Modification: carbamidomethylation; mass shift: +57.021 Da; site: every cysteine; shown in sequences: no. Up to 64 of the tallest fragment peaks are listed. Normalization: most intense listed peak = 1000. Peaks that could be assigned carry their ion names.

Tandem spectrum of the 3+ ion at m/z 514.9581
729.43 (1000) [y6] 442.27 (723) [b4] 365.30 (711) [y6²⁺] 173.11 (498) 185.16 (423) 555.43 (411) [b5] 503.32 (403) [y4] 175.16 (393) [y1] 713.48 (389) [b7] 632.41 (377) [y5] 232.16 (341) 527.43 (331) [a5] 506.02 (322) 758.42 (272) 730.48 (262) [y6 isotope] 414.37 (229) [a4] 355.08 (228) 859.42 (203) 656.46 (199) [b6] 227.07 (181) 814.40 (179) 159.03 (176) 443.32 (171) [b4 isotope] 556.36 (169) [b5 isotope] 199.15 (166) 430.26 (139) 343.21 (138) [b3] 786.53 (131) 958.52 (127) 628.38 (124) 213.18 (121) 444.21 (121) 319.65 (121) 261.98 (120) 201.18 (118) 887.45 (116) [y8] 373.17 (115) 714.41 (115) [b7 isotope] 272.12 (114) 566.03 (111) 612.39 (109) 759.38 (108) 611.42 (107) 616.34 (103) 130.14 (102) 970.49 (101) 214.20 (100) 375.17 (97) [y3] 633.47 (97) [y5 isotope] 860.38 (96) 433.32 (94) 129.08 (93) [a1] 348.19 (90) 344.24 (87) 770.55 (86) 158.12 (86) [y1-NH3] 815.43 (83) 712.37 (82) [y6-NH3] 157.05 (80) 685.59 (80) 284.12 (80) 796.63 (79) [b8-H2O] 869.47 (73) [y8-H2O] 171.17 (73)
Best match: RSVVITGTPEQLSR (confident)
Molecular formula: C65H115N21O22
Precursor error: -0.1 ppm
Backbone bonds with an ion: 10 of 13
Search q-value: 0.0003
Protein match: Fatty acid synthase (MSMEI_4637, I7GCU8)
Observed mass: 1541.852 Da

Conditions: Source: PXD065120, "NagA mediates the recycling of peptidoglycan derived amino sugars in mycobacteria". The specimen is from Mycolicibacterium smegmatis. Experimental condition: material: whole cells; medium: Middlebrook 7H9; time: mid-exponential phase (OD600 0.8); genotype: nagA deletion mutant. Proteins were proteolysed with trypsin. The data come from Orbitrap Fusion. Low-resolution MS/MS; allow 0.5 m/z on fragment masses.